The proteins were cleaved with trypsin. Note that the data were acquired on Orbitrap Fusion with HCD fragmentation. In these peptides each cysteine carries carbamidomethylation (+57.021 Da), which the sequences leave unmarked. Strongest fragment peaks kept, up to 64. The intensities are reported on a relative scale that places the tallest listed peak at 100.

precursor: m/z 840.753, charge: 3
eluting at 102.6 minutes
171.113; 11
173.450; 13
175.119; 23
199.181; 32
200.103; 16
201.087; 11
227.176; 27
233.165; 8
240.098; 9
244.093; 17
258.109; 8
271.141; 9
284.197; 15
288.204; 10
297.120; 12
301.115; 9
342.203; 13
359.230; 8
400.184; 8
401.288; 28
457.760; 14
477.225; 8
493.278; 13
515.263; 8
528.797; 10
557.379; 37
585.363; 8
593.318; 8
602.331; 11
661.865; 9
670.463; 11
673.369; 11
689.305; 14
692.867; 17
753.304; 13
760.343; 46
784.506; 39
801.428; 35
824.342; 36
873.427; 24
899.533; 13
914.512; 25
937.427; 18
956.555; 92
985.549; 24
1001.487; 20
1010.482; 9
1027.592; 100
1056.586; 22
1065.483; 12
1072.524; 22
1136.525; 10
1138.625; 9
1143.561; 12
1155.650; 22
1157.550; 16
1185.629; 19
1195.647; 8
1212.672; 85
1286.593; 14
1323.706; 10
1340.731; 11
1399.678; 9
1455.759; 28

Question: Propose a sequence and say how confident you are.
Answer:
#1 KGTPFAAQIAAEQAAQIAM[Oxidation]ENGMR 0.98

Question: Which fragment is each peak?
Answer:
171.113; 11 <?>
173.450; 13 <?>
175.119; 23 <y1>
199.181; 32 <?>
200.103; 16 <?>
201.087; 11 <?>
227.176; 27 <?>
233.165; 8 <?>
240.098; 9 <?>
244.093; 17 <?>
258.109; 8 <?>
271.141; 9 <internal-AAQ>
284.197; 15 <?>
288.204; 10 <?>
297.120; 12 <?>
301.115; 9 <internal-ENG>
342.203; 13 <?>
359.230; 8 <?>
400.184; 8 <internal-AAEQ>
401.288; 28 <?>
457.760; 14 <b9++>
477.225; 8 <y4>
493.278; 13 <b10++>
515.263; 8 <internal-PFAAQ>
528.797; 10 <b11++>
557.379; 37 <?>
585.363; 8 <?>
593.318; 8 <b12++>
602.331; 11 <b6>
661.865; 9 <?>
670.463; 11 <?>
673.369; 11 <b7>
689.305; 14 <y6-CH4SO>
692.867; 17 <b14++>
753.304; 13 <y6>
760.343; 46 <y7-CH4SO>
784.506; 39 <?>
801.428; 35 <b8>
824.342; 36 <y7>
873.427; 24 <y8-CH4SO>
899.533; 13 <?>
914.512; 25 <b9>
937.427; 18 <y8>
956.555; 92 <?>
985.549; 24 <b10>
1001.487; 20 <y9-CH4SO>
1010.482; 9 <?>
1027.592; 100 <?>
1056.586; 22 <b11>
1065.483; 12 <y9>
1072.524; 22 <y10-CH4SO>
1136.525; 10 <y10>
1138.625; 9 <?>
1143.561; 12 <y11-CH4SO>
1155.650; 22 <?>
1157.550; 16 <?>
1185.629; 19 <b12>
1195.647; 8 <?>
1212.672; 85 <?>
1286.593; 14 <?>
1323.706; 10 <?>
1340.731; 11 <?>
1399.678; 9 <?>
1455.759; 28 <b15>
Probable second peptide in the scan: LLDQGQAGDNIGVLLR, 2+, precursor 841.46. Ions: b2 227.176, y2 288.204, b3 342.203, y3 401.288, y5 557.379, y6 670.463, y7 784.506, y8 899.533, y9 956.555, y10 1027.592, y11 1155.650, y12 1212.672, y13 1340.731